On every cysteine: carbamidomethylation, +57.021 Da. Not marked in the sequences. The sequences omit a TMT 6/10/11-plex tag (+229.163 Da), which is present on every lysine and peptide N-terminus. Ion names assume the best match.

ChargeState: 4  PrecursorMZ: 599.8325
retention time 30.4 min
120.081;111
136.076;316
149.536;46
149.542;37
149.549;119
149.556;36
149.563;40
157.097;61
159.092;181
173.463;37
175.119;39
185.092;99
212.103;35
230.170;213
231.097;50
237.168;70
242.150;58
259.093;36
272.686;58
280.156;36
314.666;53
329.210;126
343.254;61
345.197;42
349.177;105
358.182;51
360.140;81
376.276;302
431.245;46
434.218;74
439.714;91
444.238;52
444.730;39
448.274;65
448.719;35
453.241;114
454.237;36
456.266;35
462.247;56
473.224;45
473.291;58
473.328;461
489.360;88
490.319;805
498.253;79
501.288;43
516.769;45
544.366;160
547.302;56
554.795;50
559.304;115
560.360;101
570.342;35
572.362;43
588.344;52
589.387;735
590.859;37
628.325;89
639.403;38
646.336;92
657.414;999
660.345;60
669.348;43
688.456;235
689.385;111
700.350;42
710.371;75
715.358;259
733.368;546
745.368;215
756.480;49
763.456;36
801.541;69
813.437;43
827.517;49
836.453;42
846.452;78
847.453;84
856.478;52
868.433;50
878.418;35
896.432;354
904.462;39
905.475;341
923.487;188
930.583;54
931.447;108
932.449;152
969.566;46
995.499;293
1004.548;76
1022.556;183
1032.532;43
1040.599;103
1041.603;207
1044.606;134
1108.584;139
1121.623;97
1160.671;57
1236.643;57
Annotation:
y1 376.276
y2 490.319
y3 589.387
y4 688.456
y5 801.541
y6 930.583
y8 1160.671
b3 431.245
b4 559.304
b5 646.336
b6 733.368
b7 896.432
b8 995.499
b9 1108.584
b10 1236.643
y2-NH3 473.291
y3-NH3 572.362
b5-H2O 628.325
b6-H2O 715.358
b7-H2O 878.418
a7 868.433
TE internal 231.097
LQ internal 242.150
EE internal 259.093
TEE internal 360.140
TEEL internal 473.224
imm. Y 136.076
whole tag 230.170
Candidate peptides: {"GGSQSSYVLQTEELVVNK": "99%"}
PTMs: only the fixed ones
Precursor mass error: +0.4 ppm
Intensity explained: 43%
Protein match: Semenogelin-2 (SEMG2, Q02383)
Position in protein: 188-205
Species: Homo sapiens

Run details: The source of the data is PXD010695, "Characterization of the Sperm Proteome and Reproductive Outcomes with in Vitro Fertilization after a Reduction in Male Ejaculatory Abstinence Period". The sample was prepared from Homo sapiens. The sample: material: sperm from semen; clinical group: normal. Proteins were subjected to digestion with trypsin. Spectra from Orbitrap Fusion, fragmentation method HCD.